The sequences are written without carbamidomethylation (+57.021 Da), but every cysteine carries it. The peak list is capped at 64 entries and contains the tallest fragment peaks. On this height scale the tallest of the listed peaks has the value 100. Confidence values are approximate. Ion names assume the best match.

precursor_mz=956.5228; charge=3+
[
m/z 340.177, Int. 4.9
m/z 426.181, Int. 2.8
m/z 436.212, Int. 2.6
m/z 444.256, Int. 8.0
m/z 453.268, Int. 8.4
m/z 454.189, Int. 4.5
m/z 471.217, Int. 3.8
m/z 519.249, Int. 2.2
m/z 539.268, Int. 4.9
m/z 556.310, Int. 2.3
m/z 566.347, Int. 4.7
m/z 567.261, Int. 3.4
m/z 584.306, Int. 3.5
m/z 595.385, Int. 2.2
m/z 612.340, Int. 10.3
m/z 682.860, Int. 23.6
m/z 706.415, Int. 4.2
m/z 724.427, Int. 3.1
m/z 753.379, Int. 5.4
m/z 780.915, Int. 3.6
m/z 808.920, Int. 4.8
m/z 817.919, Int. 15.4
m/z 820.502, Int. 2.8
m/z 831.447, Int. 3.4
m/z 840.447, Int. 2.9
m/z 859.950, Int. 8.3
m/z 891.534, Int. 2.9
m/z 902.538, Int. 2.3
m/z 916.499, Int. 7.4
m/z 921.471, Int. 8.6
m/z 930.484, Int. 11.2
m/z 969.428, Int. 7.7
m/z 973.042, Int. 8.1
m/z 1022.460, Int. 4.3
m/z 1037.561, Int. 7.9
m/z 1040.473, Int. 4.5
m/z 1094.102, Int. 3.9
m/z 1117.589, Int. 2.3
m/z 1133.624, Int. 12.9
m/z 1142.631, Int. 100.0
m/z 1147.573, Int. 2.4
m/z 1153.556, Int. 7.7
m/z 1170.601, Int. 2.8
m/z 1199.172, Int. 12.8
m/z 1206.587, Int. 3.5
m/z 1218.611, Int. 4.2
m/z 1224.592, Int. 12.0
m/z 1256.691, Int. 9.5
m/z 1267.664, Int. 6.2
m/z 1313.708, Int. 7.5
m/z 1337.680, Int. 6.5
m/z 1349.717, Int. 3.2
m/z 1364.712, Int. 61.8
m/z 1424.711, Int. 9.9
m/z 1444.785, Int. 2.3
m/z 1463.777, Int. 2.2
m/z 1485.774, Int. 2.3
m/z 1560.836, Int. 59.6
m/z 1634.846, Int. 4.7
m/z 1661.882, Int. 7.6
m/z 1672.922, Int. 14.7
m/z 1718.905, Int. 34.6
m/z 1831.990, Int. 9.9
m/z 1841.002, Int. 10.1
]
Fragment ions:
  612.340 y6+
  840.447 y8+
  1170.601 y11+
  1267.664 y12+
  1364.712 y13+
  682.860 y13++
  1463.777 y14+
  1560.836 y15+
  780.915 y15++
  1661.882 y16+
  831.447 y16++
  1718.905 y17+
  859.950 y17++
  1831.990 y18+
  916.499 y18++
  973.042 y19++
  1037.561 y20++
  1094.102 y21++
  1142.631 y22++
  1199.172 y23++
  1256.691 y24++
  1313.708 y25++
  471.217 b5+
  584.306 b6+
  1133.624 y22-H2O++
  556.310 a6+
Leading candidate: GLANDLPLELIGTPVPPSKDVEPAPEAK
Probability: 99%
Modified residues: none
Molecular formula: C129H211N31O42
Calculated mass: 2866.5328 Da
Error: +4.8 ppm
Backbone bonds with an ion: 17 of 27
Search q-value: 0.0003
Measured neutral mass: 2866.547 Da
Residues whose order the peaks leave open: G1-A3, S18-D20, V21-E22, P23-K28

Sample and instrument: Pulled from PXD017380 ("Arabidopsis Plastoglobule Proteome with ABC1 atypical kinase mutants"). The biological source of the sample is Arabidopsis thaliana. Recorded for this sample: strain: Col-0; time: 2.5 weeks growth; medium: soil, 16 hour photoperiod. Digestion of the proteins employed trypsin. Acquisition instrument: Q Exactive.